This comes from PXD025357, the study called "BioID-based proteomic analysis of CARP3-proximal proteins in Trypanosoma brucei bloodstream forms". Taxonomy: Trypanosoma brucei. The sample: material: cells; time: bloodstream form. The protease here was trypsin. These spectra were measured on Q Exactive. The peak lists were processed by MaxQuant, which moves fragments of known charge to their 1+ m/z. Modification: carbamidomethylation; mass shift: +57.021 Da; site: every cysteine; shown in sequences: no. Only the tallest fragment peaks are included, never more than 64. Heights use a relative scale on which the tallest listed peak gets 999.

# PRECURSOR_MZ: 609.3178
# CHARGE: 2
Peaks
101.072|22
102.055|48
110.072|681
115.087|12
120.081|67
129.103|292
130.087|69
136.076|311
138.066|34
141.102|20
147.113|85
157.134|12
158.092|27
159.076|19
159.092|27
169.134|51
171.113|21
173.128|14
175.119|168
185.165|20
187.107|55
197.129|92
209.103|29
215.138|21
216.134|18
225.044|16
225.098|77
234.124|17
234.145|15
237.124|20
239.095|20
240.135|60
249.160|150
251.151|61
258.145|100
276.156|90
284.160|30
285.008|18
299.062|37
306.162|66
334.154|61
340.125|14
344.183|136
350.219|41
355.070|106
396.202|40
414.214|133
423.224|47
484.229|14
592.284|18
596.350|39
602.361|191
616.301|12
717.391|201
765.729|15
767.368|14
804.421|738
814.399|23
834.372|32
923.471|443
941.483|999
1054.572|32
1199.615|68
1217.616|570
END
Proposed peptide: YLHSDTVNIR (0.99)
Mods: none
Formula: C53H84N16O17
Monoisotopic mass: 1216.6200 Da
Intensity explained: 61%
Protein: 26S proteasome regulatory non-ATPase subunit (Tb03.5L5.730, Q580S3)
Organism: Trypanosoma brucei
Order not shown by the fragments: T6-I9
Peak annotations:
m/z 110.072: imm(H)
m/z 136.076: imm(Y)
m/z 158.092: y1-NH3
m/z 175.119: y1
m/z 225.098: int HS
m/z 249.160: a2
m/z 251.151: int LH
m/z 340.125: int HSD
m/z 396.202: b3-H2O
m/z 414.214: b3
m/z 602.361: y5
m/z 717.391: y6
m/z 804.421: y7
m/z 923.471: y8-H2O
m/z 941.483: y8
m/z 1054.572: y9